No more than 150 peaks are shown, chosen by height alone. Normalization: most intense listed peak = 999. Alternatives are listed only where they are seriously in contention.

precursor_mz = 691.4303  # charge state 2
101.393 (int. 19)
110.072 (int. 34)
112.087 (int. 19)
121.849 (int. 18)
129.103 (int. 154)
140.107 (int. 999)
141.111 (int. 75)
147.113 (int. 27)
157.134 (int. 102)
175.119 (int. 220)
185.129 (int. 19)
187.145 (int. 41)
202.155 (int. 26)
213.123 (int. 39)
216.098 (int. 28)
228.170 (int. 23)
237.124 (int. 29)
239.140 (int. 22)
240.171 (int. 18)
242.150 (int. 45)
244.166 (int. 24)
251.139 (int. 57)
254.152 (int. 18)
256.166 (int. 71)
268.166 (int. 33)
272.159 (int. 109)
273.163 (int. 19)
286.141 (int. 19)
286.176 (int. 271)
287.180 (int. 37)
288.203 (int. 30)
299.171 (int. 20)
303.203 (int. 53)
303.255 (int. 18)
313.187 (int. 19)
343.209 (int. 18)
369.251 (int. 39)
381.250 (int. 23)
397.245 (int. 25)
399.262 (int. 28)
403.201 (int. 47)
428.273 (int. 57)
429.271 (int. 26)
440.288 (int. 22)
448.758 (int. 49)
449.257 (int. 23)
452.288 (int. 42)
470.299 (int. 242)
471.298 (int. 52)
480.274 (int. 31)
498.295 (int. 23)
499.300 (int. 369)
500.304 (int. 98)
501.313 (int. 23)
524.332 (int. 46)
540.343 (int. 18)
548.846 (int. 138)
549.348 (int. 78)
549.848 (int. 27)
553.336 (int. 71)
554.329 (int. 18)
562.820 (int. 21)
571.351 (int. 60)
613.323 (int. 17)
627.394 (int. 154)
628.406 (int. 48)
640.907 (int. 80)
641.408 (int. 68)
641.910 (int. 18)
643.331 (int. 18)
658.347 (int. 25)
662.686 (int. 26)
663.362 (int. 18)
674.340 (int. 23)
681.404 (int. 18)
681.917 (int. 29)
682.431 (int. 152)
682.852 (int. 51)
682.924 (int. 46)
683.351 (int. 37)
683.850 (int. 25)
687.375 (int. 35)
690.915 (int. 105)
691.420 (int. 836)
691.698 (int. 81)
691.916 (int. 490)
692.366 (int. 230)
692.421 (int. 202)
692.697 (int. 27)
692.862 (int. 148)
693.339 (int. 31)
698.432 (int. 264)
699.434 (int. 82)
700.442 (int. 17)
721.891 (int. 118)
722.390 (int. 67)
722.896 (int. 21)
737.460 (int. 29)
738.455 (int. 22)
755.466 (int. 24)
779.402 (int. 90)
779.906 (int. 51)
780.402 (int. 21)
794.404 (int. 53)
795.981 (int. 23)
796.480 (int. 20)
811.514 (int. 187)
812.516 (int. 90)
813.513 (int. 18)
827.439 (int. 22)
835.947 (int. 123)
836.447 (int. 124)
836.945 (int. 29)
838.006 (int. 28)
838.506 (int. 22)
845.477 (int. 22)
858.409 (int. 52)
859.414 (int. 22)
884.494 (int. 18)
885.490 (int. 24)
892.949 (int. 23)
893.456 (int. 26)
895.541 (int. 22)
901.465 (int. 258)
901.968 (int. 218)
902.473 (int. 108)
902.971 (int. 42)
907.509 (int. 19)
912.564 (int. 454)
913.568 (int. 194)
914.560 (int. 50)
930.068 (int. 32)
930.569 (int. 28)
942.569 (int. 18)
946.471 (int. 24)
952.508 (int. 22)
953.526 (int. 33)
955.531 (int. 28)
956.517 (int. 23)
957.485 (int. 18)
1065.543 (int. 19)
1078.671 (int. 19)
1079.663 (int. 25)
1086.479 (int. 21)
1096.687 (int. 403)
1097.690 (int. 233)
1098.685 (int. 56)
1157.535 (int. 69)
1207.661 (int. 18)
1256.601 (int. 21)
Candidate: TK[+56.0262]K[+56.0262]TLAKPNIR [90%]
Formula: C62H112N18O17
Mass error: +0.6 ppm
Intensity explained: 40%
Bond coverage: 9 of 10
Taxon: Homo sapiens
Observed mass: 1380.846 Da
Assigned peaks: 112.087 immonium R-NH3 | 157.134 internal LA-CO | 175.119 y1 | 185.129 internal LA | 268.166 b2-H2O | 286.176 b2 | 287.180 b2 M+1 | 288.203 y2 | 369.251 internal K[+56.0262]K[+56.0262] | 381.250 internal K[+56.0262]TL-H2O | 399.262 internal K[+56.0262]TL | 452.288 b3-H2O | 470.299 b3 | 471.298 b3 M+1 | 499.300 y4 | 500.304 y4 M+1 | 548.846 y9^2 | 549.348 y9^2 M+1 | 549.848 y9^2 M+2 | 553.336 b4-H2O | 571.351 b4 | 627.394 y5 | 640.907 y10^2 | 641.408 y10^2 M+1 | 641.910 y10^2 M+2 | 681.404 y6-NH3 | 682.431 prec-H2O^2 | 682.924 prec-NH3^2 | 698.432 y6 | 699.434 y6 M+1 | 700.442 y6 M+2 | 737.460 b6-H2O | 755.466 b6 | 811.514 y7 | 812.516 y7 M+1 | 813.513 y7 M+2 | 895.541 y8-NH3 | 912.564 y8 | 913.568 y8 M+1 | 1078.671 y9-H2O | 1079.663 y9-NH3 | 1096.687 y9 | 1097.690 y9 M+1 | 1098.685 y9 M+2

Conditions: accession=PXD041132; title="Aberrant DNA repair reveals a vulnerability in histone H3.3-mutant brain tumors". Species of origin: Homo sapiens. Experimental condition: strain: U2OS; material: cells (histone gel bands from total extract). The protease used was trypsin. Fragmentation: HCD; instrument: Q Exactive HF.